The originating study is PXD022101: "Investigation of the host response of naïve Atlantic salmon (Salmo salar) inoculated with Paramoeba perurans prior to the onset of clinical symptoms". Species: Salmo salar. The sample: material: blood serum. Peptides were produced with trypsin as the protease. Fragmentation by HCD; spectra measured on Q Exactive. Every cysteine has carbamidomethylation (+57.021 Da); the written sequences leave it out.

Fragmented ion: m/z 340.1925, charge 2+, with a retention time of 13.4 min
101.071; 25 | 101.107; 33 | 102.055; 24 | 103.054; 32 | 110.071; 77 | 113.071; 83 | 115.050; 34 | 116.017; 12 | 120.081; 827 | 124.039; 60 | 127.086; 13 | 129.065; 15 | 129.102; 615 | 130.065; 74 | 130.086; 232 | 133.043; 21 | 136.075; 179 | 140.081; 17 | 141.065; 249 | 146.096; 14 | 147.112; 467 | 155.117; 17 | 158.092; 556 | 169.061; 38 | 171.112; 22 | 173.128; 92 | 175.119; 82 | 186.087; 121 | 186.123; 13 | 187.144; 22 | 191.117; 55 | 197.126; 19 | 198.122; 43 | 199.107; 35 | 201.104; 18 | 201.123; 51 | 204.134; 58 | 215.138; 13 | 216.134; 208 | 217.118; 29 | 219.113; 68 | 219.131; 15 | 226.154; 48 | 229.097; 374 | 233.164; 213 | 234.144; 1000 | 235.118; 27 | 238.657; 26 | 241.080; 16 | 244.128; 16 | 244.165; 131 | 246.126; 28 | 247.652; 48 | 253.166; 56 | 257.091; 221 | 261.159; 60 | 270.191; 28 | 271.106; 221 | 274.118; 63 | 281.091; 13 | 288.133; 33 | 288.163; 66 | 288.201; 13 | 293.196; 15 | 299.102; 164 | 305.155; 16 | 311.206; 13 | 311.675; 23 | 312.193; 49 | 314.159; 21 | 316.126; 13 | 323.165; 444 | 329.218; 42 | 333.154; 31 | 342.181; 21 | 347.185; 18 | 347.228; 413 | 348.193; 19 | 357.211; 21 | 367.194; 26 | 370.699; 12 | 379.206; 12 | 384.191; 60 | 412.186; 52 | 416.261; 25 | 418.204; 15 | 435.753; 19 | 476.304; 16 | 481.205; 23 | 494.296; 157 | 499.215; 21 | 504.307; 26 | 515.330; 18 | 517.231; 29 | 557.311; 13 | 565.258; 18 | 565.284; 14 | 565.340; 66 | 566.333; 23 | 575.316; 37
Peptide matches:
1. GAGFLSK (90%)
Mods: none; Chemical formula: C31H50N8O9; Calculated mass: 678.3701 Da; Cleavages seen: 5 of 6; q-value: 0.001; Measured neutral mass: 678.370 Da
Fragment matches:
101.071: a2
101.107: K immonium
120.081: F immonium
129.065: b2
129.102: y1-H2O
130.086: y1-NH3
147.112: y1
158.092: a3
173.128: int LS-CO
186.087: b3
201.123: int LS
216.134: y2-H2O
217.118: y2-NH3
233.164: int FL-CO
234.144: y2
247.652: y4++
261.159: int FL
329.218: y3-H2O
333.154: b4
347.228: y3
348.193: int FLS
494.296: y4